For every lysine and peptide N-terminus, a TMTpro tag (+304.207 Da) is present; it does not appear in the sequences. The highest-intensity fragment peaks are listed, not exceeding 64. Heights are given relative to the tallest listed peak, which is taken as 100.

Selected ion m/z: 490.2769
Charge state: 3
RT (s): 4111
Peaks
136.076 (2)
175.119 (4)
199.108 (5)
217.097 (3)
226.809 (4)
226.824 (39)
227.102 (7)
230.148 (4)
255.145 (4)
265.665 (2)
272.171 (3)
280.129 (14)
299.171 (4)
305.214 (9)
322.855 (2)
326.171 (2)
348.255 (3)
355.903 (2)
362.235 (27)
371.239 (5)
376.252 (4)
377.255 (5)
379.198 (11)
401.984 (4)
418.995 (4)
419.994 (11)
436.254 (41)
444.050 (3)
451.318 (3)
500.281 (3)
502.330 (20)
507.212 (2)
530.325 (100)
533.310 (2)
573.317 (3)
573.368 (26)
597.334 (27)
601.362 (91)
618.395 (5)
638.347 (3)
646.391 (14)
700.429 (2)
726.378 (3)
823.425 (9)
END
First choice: MPLPEPEVPR
Conf.: 0.99
Formula: C60[13C]7H110N14[15N]2O18S; Calculated mass: 1467.8080 Da; Precursor mass error: +0.6 ppm; Bonds covered: 9 of 9; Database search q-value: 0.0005; Residues whose order the peaks leave open: none
Peak assignments: {"175.119": "y1", "255.145": "y2-NH3", "272.171": "y2", "299.171": "y5++", "305.214": "tag ion", "326.171": "PEV internal", "371.239": "y3", "436.254": "b1", "500.281": "y4", "533.310": "b2", "597.334": "y5", "618.395": "a3", "646.391": "b3", "726.378": "y6", "823.425": "y7"}

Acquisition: Protease used: trypsin. Instrument for these spectra: Orbitrap Fusion Lumos.